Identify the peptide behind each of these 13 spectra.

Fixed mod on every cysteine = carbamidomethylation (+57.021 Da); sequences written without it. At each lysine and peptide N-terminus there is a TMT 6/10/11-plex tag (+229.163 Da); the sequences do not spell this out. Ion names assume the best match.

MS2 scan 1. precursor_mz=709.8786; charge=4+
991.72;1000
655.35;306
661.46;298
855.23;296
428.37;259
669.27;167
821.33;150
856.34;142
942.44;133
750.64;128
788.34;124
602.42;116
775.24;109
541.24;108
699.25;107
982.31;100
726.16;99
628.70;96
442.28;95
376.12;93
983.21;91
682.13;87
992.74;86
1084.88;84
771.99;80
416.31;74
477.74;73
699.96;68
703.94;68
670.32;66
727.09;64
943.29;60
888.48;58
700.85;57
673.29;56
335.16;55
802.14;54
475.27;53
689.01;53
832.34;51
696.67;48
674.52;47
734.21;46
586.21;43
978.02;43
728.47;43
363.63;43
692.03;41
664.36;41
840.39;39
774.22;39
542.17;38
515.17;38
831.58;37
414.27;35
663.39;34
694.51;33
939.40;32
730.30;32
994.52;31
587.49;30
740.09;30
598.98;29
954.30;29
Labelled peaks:
414.27	a2
442.28	b2
515.17	y4
541.24	b3
542.17	b3+i
602.42	y5
655.35	y6-H2O
669.27	b4
670.32	b4+i
673.29	y6
726.16	b5 or y13^2
774.22	y7
775.24	b12^2
855.23	b6
856.34	b6+i
888.48	b14^2
942.44	y9-H2O
943.29	y9-H2O+i
982.31	y18-H2O^2
991.72	y18^2
1084.88	y20^2
Top hit: IVVQGEPGDDFYIITEGTASVLQR, probability 99%
Mods: only the fixed ones
Elemental formula: C124[13C]4H203N30[15N]O41
Mass error: -0.2 ppm
Explained intensity: 51%
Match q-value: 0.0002

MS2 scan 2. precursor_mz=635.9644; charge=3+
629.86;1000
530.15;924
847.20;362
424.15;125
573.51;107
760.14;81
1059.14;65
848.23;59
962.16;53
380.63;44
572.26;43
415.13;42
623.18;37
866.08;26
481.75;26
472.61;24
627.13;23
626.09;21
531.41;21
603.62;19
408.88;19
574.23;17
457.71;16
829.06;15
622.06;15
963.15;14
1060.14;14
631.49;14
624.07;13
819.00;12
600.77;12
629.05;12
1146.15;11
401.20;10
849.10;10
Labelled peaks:
380.63	b4^2
424.15	b5^2 or y8-H2O^2
481.75	y9^2
530.15	y10^2
573.51	y11^2
623.18	b3
624.07	b3+i
629.86	prec-H2O^3
760.14	b4
847.20	b5
848.23	b5+i
866.08	b14^2
962.16	y9
963.15	y9+i
1059.14	y10
1060.14	y10+i
Top hit: MVYHSPPGGECASER, probability 90%
Mods: only the fixed ones
Elemental formula: C77[13C]4H125N22[15N]O26S2
Mass error: +0.1 ppm
Explained intensity: 89%
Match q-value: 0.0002

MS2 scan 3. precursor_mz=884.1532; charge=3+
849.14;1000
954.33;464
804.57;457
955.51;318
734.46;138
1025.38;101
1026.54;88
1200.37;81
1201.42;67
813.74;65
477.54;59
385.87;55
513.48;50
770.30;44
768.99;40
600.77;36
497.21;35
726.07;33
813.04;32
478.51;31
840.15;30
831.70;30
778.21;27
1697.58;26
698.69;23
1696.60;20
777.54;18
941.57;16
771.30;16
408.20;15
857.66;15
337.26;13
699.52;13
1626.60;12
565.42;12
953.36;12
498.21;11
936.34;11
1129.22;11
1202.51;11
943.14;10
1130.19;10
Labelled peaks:
477.54	y7^2
600.77	b11^2
698.69	b13^2
734.46	b14^2
770.30	y5
771.30	y5+i
778.21	b15^2
804.57	b16-H2O^2
813.74	b16^2
849.14	b17^2
954.33	y7
955.51	y7+i
1025.38	y8
1200.37	b11
1201.42	b11+i
1696.60	b17
1697.58	b17+i
Top hit: DAAGTAQVDAAPVASAAPSPPVTK, probability 90%
Mods: only the fixed ones
Elemental formula: C110[13C]8H194N28[15N]2O38
Mass error: -0.1 ppm
Explained intensity: 83%
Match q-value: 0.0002

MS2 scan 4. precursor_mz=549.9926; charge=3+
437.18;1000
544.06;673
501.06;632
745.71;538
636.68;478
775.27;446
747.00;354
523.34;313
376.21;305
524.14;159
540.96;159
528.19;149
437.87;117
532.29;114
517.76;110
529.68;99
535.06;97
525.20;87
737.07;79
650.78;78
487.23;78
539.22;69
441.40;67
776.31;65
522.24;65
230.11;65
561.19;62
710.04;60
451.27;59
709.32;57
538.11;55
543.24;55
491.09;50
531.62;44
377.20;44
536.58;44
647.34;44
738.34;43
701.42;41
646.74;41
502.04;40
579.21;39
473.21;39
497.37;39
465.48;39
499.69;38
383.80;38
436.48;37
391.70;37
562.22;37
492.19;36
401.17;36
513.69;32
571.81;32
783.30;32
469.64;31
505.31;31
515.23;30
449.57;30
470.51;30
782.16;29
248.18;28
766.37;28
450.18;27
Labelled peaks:
376.21	y1
377.20	y1+i
501.06	b6^2
544.06	prec-H2O^3
636.68	b9^2
647.34	y4
775.27	y6
776.31	y6+i
Top hit: GKNDGAVGDK, probability 85%; alternatively something else, probability 15%
Mods: only the fixed ones
Elemental formula: C62[13C]12H125N16[15N]3O22
Mass error: -0.0 ppm
Explained intensity: 34%
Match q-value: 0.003

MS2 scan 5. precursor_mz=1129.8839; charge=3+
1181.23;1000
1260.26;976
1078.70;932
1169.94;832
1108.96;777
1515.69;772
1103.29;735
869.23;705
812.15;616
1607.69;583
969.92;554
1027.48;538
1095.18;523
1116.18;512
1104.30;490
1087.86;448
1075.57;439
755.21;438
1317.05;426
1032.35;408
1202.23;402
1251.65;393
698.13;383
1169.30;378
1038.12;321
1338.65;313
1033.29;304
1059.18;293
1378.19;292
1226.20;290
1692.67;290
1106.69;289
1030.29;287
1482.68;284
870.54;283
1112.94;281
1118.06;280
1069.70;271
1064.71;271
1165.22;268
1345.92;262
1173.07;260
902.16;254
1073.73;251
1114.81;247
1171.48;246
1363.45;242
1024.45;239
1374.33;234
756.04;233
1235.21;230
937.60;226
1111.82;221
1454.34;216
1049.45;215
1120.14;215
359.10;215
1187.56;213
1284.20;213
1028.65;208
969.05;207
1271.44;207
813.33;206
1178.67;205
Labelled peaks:
359.10	y3
698.13	y6
755.21	y7
756.04	y7+i
812.15	y8
813.33	y8+i
869.23	y9
1032.35	y10
1033.29	y10+i
1059.18	b8
1078.70	b17^2
1112.94	b18-H2O^2 or y20-NH3^2
1165.22	y21^2
1169.30	b19-H2O^2
1178.67	b19^2
1260.26	b20^2
1317.05	b22^2
1345.92	b23^2
1515.69	y28^2
1607.69	b28^2
Top hit: QGADCGQISEETWTYLSSLYGGGPEIAIR, probability 90%
Mods: only the fixed ones
Elemental formula: C145[13C]4H228N37[15N]O50S
Mass error: +0.2 ppm
Explained intensity: 36%
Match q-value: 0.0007

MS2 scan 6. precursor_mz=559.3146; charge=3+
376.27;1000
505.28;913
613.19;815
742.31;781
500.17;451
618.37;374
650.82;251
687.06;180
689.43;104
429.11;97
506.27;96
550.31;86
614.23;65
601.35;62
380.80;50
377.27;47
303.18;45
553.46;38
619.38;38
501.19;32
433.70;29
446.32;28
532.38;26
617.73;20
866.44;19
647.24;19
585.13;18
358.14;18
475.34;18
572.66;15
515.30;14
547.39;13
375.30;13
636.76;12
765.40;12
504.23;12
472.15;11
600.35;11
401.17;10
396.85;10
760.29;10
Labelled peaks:
376.27	y1
377.27	y1+i
433.70	b6^2
532.38	y3
601.35	b9^2
650.82	b10^2
Top hit: YTSALTYDGVK, probability 90%
Mods: only the fixed ones
Elemental formula: C71[13C]8H124N14[15N]2O23
Mass error: -0.9 ppm
Explained intensity: 24%
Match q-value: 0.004

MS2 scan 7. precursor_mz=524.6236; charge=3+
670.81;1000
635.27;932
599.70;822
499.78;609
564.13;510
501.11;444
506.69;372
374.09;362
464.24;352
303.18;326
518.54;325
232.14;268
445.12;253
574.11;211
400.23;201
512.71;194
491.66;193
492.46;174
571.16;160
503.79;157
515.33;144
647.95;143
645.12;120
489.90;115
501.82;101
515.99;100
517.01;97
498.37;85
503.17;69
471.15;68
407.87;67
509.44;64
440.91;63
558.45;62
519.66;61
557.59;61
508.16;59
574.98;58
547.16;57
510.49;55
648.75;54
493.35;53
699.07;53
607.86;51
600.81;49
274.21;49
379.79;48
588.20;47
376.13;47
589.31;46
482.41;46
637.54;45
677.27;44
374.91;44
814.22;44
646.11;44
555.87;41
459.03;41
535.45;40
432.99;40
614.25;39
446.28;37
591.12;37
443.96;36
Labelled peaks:
232.14	y2
303.18	y3
374.09	y4
374.91	y4+i
379.79	y8^2
445.12	y5
446.28	y5+i
464.24	b7^2
499.78	b8^2
501.11	b3
518.54	prec-H2O^3
564.13	b9^2
574.11	y6
574.98	y6+i
588.20	b4
599.70	b10^2
635.27	b11^2
645.12	y7
646.11	y7+i
670.81	b12^2
814.22	b6
Top hit: VTASPELAEAAAGR, probability 99%
Mods: only the fixed ones
Elemental formula: C64[13C]4H115N18[15N]O23
Mass error: -1.8 ppm
Explained intensity: 65%
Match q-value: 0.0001

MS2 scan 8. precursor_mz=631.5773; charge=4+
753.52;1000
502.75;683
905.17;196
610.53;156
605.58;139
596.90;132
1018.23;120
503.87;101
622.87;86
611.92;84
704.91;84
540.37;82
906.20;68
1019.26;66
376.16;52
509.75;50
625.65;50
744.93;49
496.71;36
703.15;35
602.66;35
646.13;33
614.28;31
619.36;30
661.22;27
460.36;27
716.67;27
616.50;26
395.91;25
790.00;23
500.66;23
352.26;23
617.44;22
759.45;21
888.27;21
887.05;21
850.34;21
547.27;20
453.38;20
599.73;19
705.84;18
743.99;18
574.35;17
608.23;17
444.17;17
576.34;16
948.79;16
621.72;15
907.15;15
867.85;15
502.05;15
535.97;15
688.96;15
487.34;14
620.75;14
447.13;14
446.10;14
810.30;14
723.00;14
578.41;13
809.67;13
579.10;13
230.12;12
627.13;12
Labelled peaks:
376.16	y1
502.75	y11^3
540.37	y12^3
547.27	y7^2
611.92	y8^2
646.13	b3
661.22	y9^2
703.15	b4
704.91	y10^2
753.52	y11^2
759.45	b12^2
905.17	b6
906.20	b6+i
1018.23	b7
1019.26	b7+i
Top hit: TEWGSDLPSVESHLENHK, probability 99%
Mods: only the fixed ones
Elemental formula: C105[13C]8H173N27[15N]2O36
Mass error: -0.2 ppm
Explained intensity: 62%
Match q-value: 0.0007

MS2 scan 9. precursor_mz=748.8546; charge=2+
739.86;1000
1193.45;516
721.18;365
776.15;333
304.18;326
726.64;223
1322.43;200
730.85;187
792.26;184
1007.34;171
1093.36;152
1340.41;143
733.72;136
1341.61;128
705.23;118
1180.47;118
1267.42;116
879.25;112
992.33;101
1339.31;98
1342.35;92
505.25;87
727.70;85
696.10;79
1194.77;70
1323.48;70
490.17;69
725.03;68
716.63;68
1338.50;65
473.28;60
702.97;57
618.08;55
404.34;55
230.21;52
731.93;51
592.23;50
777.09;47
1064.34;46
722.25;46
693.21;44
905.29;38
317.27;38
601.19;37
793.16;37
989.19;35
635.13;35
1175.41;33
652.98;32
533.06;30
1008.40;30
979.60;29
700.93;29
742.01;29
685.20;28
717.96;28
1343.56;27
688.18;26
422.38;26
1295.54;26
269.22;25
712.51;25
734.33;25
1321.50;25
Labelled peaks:
304.18	y2
317.27	b1
490.17	y4
505.25	b3
592.23	b4
601.19	y5-NH3
618.08	y5
688.18	y6-NH3
693.21	a5
705.23	y6
721.18	b5
722.25	b5+i
739.86	prec-H2O^2
776.15	y7
777.09	y7+i
792.26	b6
793.16	b6+i
879.25	b7
905.29	y8
992.33	y9
1007.34	b8
1008.40	b8+i
1064.34	b9
1093.36	y10
1175.41	b10-H2O
1180.47	y11
1193.45	b10
1322.43	b11
1323.48	b11+i
Top hit: SSTSEASQGEER, probability 99%
Mods: only the fixed ones
Elemental formula: C55[13C]4H98N17[15N]O27
Mass error: -0.5 ppm
Explained intensity: 66%
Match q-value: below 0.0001

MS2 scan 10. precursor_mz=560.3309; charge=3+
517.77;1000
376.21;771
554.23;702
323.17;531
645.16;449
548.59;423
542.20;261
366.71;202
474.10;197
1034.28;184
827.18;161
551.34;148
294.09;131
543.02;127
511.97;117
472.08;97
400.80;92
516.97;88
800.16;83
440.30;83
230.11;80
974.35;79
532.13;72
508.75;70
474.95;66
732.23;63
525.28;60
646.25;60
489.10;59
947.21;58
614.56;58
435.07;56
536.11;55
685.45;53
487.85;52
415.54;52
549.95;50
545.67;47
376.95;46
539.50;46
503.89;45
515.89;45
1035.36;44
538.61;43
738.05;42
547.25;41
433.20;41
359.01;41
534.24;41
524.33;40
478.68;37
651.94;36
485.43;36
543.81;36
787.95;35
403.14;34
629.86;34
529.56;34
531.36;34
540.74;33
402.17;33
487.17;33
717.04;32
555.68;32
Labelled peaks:
323.17	y4^2
366.71	y5^2
376.21	y1
400.80	b6^2
433.20	y2
440.30	y6^2
474.10	b7^2
517.77	b8^2
532.13	y8^2
554.23	prec-H2O^3
645.16	y4
646.25	y4+i
732.23	y5
800.16	b6
1034.28	b8
1035.36	b8+i
Top hit: TITALAFSPDGK, probability 99%
Mods: only the fixed ones
Elemental formula: C71[13C]8H129N15[15N]2O22
Mass error: +0.1 ppm
Explained intensity: 58%
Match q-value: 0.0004

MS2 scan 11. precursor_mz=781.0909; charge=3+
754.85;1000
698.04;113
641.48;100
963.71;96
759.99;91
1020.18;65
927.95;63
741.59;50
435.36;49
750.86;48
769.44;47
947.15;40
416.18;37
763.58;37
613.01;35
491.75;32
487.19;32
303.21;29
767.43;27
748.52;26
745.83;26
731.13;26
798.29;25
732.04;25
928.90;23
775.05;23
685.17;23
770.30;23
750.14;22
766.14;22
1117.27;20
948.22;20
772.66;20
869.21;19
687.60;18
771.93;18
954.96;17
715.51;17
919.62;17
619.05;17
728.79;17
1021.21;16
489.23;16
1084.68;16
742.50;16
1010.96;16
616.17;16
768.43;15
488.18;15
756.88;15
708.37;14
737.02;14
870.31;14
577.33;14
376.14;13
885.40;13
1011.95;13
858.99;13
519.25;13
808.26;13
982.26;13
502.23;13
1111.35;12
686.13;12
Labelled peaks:
416.18	y3
487.19	y4
613.01	b10^2
641.48	b11^2
685.17	b5
686.13	b5+i
698.04	b12^2
731.13	y6
741.59	b13^2
775.05	prec-H2O^3
798.29	b6
927.95	b16^2
947.15	y8
948.22	y8+i
963.71	b17^2
1020.18	b18^2
1117.27	y10
Top hit: TASPVIALQNGLSEDEALQR, probability 90%
Mods: only the fixed ones
Elemental formula: C97[13C]4H170N27[15N]O35
Mass error: +0.9 ppm
Explained intensity: 28%
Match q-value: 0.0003

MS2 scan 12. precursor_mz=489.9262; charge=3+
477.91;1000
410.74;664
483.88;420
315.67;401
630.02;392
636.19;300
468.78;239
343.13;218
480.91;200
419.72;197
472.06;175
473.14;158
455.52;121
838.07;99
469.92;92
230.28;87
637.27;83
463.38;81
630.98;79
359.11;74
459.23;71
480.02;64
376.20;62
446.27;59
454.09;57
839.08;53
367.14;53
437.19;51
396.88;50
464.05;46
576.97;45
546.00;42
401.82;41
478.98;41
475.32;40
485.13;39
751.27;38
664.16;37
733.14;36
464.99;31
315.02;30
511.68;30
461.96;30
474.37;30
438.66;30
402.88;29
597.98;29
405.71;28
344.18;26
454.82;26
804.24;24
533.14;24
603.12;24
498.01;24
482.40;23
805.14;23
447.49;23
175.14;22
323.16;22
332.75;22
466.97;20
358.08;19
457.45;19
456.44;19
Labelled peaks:
315.67	y6^2
410.74	b6-H2O^2
419.72	b6^2
464.05	b2
483.88	prec-H2O^3
533.14	y5
630.02	y6
630.98	y6+i
636.19	a4
664.16	b4
751.27	b5
804.24	y8
838.07	b6
839.08	b6+i
Top hit: SFISSSPSSPSR, probability 99%
Mods: only the fixed ones
Elemental formula: C60[13C]4H103N16[15N]O22
Mass error: -0.0 ppm
Explained intensity: 42%
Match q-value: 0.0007

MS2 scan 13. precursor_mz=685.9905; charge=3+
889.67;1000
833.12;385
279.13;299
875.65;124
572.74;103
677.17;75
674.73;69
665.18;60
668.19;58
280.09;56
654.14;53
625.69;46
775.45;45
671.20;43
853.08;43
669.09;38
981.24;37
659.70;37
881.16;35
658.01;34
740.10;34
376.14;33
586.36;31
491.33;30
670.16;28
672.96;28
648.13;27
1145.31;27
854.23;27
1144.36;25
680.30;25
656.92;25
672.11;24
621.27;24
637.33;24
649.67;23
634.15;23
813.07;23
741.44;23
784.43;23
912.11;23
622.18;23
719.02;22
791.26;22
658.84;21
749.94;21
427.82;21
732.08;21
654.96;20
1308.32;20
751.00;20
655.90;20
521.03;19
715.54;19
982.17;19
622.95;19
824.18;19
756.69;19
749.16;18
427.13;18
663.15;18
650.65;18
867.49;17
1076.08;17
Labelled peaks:
279.13	y2
572.74	b7^2
621.27	y5
654.14	b8^2
732.08	y6-NH3
740.10	b4
749.16	y6
833.12	b11^2
889.67	b12^2
912.11	y7
981.24	b6
982.17	b6+i
1144.36	b7
Top hit: TYDMIQYYQNDIPY, probability 90%
Mods: only the fixed ones
Elemental formula: C92[13C]4H135N18[15N]O29S
Mass error: -0.1 ppm
Explained intensity: 56%
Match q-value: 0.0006

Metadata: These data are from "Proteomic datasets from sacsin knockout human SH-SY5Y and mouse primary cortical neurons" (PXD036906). Sample: Mus musculus. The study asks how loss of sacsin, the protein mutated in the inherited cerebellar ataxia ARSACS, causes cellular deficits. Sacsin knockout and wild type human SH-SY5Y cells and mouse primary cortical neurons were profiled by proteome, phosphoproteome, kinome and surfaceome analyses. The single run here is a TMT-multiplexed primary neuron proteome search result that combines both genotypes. Proteins were digested with trypsin. For these spectra the fragmentation method was CID. Fragment masses are of low resolution, good to about 0.5 m/z.